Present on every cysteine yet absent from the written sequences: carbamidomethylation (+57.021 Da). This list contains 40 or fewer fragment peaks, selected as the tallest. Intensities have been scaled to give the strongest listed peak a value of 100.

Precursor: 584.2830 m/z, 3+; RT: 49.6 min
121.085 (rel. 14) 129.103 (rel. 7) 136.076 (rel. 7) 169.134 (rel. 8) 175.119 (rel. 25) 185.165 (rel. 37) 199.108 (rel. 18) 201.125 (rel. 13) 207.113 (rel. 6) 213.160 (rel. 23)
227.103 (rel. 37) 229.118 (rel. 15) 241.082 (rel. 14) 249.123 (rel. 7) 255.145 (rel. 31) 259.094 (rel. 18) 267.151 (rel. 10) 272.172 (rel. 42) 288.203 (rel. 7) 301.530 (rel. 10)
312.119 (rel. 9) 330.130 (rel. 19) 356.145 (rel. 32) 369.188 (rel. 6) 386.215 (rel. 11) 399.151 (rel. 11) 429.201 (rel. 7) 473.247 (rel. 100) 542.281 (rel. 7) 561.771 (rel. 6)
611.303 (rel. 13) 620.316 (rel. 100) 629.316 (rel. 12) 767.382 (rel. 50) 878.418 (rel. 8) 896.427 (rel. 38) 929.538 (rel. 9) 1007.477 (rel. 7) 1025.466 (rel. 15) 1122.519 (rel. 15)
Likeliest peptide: IVEEASPEEFFSNPR
Confidence: almost certain, 99%
Mods: none
Calculated monoisotopic mass: 1749.8210 Da
Error: +3.5 ppm
Neutral mass: 1749.827 Da
Residues the ladder does not order: I1-V2, E3-A5
Fragment matches: 175.119: y1 +R; 272.172: y2 +P; 386.215: y3 +N; 473.247: y4 +S; 620.316: y5 +F; 767.382: y6 +F; 896.427: y7 +E; 1025.466: y8 +E; 1122.519: y9 +P; 213.160: b2 +IV; 542.281: b5 +EEA; 629.316: b6 +S; 255.145: y2-NH3; 369.188: y3-NH3; 878.418: y7-H2O; 611.303: b6-H2O; 185.165: a2; 199.108: PE-CO internal; 201.125: VE-CO internal; 227.103: PE internal; 229.118: VE internal; 241.082: EE-H2O internal; 259.094: EE internal; 312.119: EEA-H2O internal; 330.130: EEA internal; 356.145: PEE internal; 429.201: VEEA internal

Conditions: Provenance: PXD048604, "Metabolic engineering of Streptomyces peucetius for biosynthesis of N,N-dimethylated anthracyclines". This one is from Streptomyces peucetius subsp. caesius. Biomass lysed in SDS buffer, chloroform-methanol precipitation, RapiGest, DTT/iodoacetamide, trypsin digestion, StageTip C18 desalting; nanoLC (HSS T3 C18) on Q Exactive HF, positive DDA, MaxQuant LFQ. Proteolytic enzyme: trypsin. Fragmentation: HCD; instrument: Q Exactive HF.